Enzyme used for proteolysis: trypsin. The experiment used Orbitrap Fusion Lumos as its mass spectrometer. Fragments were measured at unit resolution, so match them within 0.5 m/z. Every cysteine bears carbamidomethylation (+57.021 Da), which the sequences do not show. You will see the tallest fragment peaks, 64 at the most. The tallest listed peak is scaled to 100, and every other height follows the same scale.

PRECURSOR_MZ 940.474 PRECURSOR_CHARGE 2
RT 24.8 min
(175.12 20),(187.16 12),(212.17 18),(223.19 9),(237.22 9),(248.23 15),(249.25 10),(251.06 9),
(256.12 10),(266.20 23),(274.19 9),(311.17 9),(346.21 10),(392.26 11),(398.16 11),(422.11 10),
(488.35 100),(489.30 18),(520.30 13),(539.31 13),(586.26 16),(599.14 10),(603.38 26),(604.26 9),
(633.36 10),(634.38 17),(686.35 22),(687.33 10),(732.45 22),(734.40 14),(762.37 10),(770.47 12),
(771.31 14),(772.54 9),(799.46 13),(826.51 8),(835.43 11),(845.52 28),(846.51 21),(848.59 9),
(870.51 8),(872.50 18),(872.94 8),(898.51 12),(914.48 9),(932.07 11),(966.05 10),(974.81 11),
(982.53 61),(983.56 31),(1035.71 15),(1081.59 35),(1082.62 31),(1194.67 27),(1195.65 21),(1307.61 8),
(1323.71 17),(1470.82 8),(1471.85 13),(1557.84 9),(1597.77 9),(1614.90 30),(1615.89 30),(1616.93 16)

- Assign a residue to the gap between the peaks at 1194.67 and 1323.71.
  It works out to 129.04, which fits glutamate (E) (residue mass 129.04).

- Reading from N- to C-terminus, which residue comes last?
  Arginine, symbol R.

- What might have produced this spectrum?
  * HKGSFEIVHIEDAAGNR | 99%

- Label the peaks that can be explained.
  y(1) at 175.12; b(2)-H2O at 248.23; b(2) at 266.20; y(3) at 346.21; b(4)-H2O at 392.26; y(5) at 488.35; y(5) isotope at 489.30; b(5)-H2O at 539.31; y(6)-NH3 at 586.26; y(6) at 603.38; y(6) isotope at 604.26; b(6) at 686.35; b(6) isotope at 687.33; y(7) at 732.45; b(7) at 799.46; y(8) at 845.52; a(8) at 870.51; b(8) at 898.51; y(9) at 982.53; y(9) isotope at 983.56; b(9) at 1035.71; y(10) at 1081.59; y(11) at 1194.67; y(11) isotope at 1195.65; y(12) at 1323.71; y(13) at 1470.82; y(14) at 1557.84; y(15)-NH3 at 1597.77; y(15) at 1614.90; y(15) isotope at 1615.89